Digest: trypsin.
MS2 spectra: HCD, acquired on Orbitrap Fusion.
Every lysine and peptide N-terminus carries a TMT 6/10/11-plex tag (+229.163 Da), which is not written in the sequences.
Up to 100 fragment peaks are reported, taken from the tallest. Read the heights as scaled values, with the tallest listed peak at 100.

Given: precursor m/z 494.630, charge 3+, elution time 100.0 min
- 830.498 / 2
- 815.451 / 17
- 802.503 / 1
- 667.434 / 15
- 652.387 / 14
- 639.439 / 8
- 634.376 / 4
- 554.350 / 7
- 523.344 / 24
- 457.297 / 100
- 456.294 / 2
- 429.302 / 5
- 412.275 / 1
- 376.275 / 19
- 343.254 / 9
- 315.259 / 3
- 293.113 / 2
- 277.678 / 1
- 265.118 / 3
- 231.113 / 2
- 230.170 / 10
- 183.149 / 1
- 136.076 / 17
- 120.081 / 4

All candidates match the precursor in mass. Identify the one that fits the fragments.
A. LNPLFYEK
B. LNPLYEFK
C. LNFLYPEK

B, peptide LNPLYEFK.

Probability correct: 99%
Annotation: 457.297 b2, 523.344 y2, 376.275 y1, 136.076 imm(Y), 815.451 y4, 667.434 b4, 652.387 y3, 230.170 intact tag, 343.254 b1, 639.439 a4, 554.350 b3, 429.302 a2, 120.081 imm(F), 634.376 y3-H2O, 265.118 internal YE-CO, 315.259 a1, 830.498 b5, 293.113 internal YE, 802.503 a5